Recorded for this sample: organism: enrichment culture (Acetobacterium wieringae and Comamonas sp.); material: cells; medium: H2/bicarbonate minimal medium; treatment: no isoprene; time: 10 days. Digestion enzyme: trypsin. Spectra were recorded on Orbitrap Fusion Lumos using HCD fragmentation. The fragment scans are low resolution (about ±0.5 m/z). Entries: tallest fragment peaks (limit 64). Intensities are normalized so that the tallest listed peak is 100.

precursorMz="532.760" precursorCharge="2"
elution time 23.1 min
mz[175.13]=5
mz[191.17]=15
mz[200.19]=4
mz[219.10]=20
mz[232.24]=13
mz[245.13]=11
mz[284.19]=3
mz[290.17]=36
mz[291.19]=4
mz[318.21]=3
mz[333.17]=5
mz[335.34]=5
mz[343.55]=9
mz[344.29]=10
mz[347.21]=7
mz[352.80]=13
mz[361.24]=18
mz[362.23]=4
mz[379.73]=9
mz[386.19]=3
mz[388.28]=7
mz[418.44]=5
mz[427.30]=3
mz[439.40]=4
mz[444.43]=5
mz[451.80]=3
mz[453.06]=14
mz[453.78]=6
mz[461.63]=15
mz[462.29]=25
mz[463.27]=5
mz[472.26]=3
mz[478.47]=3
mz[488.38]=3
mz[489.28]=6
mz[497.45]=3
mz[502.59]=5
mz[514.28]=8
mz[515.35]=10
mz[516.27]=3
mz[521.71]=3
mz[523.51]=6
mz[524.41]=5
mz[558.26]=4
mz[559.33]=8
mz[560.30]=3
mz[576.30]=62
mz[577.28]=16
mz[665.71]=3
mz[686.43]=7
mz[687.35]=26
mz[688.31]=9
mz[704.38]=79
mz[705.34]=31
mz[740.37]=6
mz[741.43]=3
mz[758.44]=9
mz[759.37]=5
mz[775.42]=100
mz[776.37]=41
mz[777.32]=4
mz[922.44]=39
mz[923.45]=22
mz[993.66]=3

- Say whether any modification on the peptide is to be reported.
  No modifications to list.

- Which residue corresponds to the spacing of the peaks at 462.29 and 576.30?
  Gap: 114.01 | Match: asparagine (N) | Residue mass: 114.04

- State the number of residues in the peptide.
  10 residues.

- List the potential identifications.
  #1 AAFAQNTEGR (99%)

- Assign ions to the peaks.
  175.13 y1+ | 232.24 y2+ | 290.17 b3+ | 333.17 a4+ | 352.80 y6++ | 361.24 y3+ or b4+ | 388.28 y7++ | 461.63 y8++ | 462.29 y4+ | 463.27 y4+ M+1 | 472.26 b5-NH3+ | 489.28 b5+ | 558.26 y5-H2O+ | 559.33 y5-NH3+ | 560.30 y5-NH3+ M+1 | 576.30 y5+ | 577.28 y5+ M+1 | 687.35 b7-NH3+ or y6-NH3+ | 704.38 y6+ | 705.34 y6+ M+1 | 758.44 y7-NH3+ | 759.37 y7-NH3+ M+1 | 775.42 y7+ | 776.37 y7+ M+1 | 922.44 y8+ | 923.45 y8+ M+1 | 993.66 y9+

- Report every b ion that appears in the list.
  b3 and b5.

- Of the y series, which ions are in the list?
  y1, y2, y4, y5, y6, y7, y8 and y9.